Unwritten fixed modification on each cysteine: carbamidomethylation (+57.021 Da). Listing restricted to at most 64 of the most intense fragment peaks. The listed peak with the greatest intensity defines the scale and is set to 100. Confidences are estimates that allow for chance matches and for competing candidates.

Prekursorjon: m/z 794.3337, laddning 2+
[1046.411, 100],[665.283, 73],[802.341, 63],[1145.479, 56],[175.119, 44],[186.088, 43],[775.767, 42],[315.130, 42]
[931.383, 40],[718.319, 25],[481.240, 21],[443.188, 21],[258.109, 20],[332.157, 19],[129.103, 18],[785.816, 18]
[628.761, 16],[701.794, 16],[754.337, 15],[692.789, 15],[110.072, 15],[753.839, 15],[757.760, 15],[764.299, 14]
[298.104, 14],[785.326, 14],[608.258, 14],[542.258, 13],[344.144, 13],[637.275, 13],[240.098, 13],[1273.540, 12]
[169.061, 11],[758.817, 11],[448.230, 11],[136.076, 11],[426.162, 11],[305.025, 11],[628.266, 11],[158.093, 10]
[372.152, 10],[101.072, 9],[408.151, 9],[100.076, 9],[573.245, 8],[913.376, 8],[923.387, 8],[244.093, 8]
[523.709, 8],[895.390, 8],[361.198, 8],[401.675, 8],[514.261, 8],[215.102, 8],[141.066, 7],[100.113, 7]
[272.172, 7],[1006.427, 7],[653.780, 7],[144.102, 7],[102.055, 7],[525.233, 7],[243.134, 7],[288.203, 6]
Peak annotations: [(1046.411, "y8"), (665.283, "y5"), (802.341, "y6"), (1145.479, "y9"), (175.119, "y1"), (186.088, "b2"), (315.130, "b3"), (931.383, "y7"), (443.188, "b4"), (258.109, "int EQ"), (785.816, "precursor-NH3(2+)"), (628.761, "y10-NH3(2+)"), (701.794, "y11(2+)"), (692.789, "y11-H2O(2+)"), (110.072, "immonium H"), (298.104, "b3-NH3"), (785.326, "precursor-H2O(2+)"), (608.258, "y4"), (542.258, "b5"), (344.144, "int VDE"), (637.275, "y10(2+)"), (240.098, "int EQ-H2O"), (1273.540, "y10"), (169.061, "b2-NH3"), (758.817, "y12(2+)"), (448.230, "y3"), (426.162, "b4-NH3"), (628.266, "y10-H2O(2+)"), (158.093, "a2"), (372.152, "int NEQ"), (101.072, "immonium Q"), (573.245, "y9(2+)"), (913.376, "y7-H2O"), (923.387, "b8"), (244.093, "int NE"), (523.709, "y8(2+)"), (895.390, "a8"), (361.198, "y2"), (401.675, "y6(2+)"), (514.261, "a5"), (215.102, "int VD"), (102.055, "immonium E"), (525.233, "b5-NH3")]
Plausible peptides:
#1 ANEQVDEHGCSWR: 0.99
Modified residues: only the fixed ones
Error: -0.2 ppm
Explained intensity: 76%
Bond coverage: 12 of 12
Source protein: Leucine--tRNA ligase, mitochondrial (LARS2, Q15031)
Protein positions: 216-228
Species: Homo sapiens
Precursor neutral mass: 1586.653 Da
Residues the ladder does not order: none

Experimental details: The material is from Homo sapiens. Precursor fragmentation: HCD.